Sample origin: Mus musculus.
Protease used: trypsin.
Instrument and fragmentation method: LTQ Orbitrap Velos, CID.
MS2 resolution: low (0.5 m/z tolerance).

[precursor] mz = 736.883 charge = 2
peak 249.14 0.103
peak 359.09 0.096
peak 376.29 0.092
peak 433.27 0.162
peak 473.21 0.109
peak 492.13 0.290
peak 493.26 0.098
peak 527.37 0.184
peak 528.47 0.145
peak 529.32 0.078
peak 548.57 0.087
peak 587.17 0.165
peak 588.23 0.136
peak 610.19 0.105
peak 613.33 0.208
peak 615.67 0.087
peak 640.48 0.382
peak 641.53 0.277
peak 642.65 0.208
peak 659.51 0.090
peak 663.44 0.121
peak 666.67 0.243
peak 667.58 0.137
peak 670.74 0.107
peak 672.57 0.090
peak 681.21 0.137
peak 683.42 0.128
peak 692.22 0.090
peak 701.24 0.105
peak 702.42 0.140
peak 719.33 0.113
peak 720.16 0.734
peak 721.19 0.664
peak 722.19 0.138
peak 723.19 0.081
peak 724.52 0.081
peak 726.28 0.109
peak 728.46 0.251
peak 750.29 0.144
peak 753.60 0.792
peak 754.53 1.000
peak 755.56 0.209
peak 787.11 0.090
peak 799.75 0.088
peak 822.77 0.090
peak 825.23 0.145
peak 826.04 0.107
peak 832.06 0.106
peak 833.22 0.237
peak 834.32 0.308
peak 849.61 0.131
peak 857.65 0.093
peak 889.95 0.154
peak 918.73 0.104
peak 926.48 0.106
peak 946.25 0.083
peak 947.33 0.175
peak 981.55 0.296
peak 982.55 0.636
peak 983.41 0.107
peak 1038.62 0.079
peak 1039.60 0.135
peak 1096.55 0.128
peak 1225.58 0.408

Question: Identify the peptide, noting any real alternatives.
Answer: (+229.16)-ALLLLC(+125.05)GGEDD (prob. 99%)

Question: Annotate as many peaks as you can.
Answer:
249.14,y(2)+
492.13,y(5)+
493.26,y(5)+ iso1
527.37,b(3)+
640.48,b(4)+
720.16,y(6)+
753.60,b(5)+
833.22,y(7)+
946.25,y(8)+
981.55,b(6)+
1038.62,b(7)+

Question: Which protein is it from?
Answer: Annexin A5 (Anxa5, P48036), residues 309 to 319.

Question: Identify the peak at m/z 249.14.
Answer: m/z 249.14 is identified as y(2)+, representing the last 2 residues (DD), charge 1+.

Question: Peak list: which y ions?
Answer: y2, y5, y6, y7 and y8.

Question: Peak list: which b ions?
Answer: b3, b4, b5, b6 and b7.